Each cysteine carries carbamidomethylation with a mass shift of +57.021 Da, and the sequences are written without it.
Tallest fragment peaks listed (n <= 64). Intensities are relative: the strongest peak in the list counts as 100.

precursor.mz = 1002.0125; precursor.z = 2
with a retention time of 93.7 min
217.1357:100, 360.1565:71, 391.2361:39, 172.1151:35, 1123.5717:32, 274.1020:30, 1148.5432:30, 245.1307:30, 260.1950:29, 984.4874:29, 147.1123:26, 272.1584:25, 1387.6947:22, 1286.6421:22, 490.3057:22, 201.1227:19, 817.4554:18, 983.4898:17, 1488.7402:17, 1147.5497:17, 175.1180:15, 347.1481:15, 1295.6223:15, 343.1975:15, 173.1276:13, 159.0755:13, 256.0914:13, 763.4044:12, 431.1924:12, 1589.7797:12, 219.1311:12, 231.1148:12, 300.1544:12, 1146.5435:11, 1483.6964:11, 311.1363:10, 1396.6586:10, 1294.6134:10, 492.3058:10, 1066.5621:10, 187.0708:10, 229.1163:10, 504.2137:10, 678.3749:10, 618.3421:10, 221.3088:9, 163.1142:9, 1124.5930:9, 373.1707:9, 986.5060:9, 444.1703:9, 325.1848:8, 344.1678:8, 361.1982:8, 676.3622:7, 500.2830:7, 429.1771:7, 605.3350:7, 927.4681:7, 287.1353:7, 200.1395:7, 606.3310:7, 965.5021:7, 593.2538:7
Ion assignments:
* 175.12 = y(1)
* 361.20 = y(2)
* 618.34 = y(5)
* 965.50 = y(8)
* 1066.56 = y(9)
* 1123.57 = y(10)
* 1387.69 = y(12)
* 1488.74 = y(13)
* 1589.78 = y(14)
* 201.12 = b(2)
* 272.16 = b(3)
* 343.20 = b(4)
* 1286.64 = b(13)
* 344.17 = y(2)-NH3
* 325.18 = b(4)-H2O
* 173.13 = a(2)
Best candidate: SLAAATTTYGTTFVSAVWR
Match confidence: secure, 99%
Mods: none | Molecular formula: C91H139N23O28 | Monoisotopic mass: 2002.0160 Da | Precursor mass error: -2.8 ppm | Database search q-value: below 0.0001 | Protein match: Imidazole glycerol phosphate synthase subunit HisH (hisH, A0A0K2G8K5) | Organism: Nitrospira moscoviensis | Order taken from the database: S1-L2, T8-Y9, T12-F13, S15-V17

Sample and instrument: Material from Nitrospira moscoviensis was analysed. Experimental condition: run type: fraction series; strain: M-1; genome: NZ_CP011801.1; material: cells; medium: NOB mineral salts medium with nitrite; setting: membrane bioreactor, steady state; extract: soluble protein fraction, high pH reversed-phase fractionated; fraction: high pH fraction 8. Proteolytic enzyme: trypsin. The mass spectrometer was Q Exactive.